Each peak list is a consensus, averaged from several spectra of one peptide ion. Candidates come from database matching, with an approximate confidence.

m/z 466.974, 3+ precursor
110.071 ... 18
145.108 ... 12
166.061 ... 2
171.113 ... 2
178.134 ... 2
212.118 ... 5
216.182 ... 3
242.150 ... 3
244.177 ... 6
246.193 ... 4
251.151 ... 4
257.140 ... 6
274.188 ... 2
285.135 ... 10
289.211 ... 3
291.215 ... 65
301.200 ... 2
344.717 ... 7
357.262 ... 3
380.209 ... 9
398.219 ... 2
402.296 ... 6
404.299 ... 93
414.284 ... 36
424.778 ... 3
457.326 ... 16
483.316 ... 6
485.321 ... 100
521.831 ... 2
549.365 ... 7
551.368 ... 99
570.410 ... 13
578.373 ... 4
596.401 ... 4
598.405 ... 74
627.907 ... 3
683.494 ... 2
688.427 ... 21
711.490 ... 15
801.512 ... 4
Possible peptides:
- [+144.1021]-VLGALLHFLK[+144.1021]: 99%
Modifications: an iTRAQ 4-plex tag on the N-terminus and an iTRAQ 4-plex tag on K10; Backbone bonds with an ion: 9 of 9; Residues the ladder does not order: none
Fragment assignments:
110.071 ... 18 (imm H)
145.108 ... 12 (intact tag)
166.061 ... 2 (none)
171.113 ... 2 (int(LG))
178.134 ... 2 (none)
212.118 ... 5 (none)
216.182 ... 3 (a1)
242.150 ... 3 (int(LGA))
244.177 ... 6 (b1)
246.193 ... 4 (none)
251.151 ... 4 (int(LH))
257.140 ... 6 (int(HF-CO))
274.188 ... 2 (y1-NH3)
285.135 ... 10 (int(HF))
289.211 ... 3 (none)
291.215 ... 65 (y1)
301.200 ... 2 (none)
344.717 ... 7 (y4²⁺)
357.262 ... 3 (b2)
380.209 ... 9 (none)
398.219 ... 2 (int(LHF))
402.296 ... 6 (none)
404.299 ... 93 (y2)
414.284 ... 36 (b3)
424.778 ... 3 (b7²⁺)
457.326 ... 16 (a4)
483.316 ... 6 (none)
485.321 ... 100 (b4)
521.831 ... 2 (y8²⁺)
549.365 ... 7 (none)
551.368 ... 99 (y3)
570.410 ... 13 (a5)
578.373 ... 4 (y9²⁺)
596.401 ... 4 (none)
598.405 ... 74 (b5)
627.907 ... 3 (none)
683.494 ... 2 (a6)
688.427 ... 21 (y4)
711.490 ... 15 (b6)
801.512 ... 4 (y5)

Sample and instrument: The sample comes from Plasmodium falciparum. The method of fragmentation was HCD.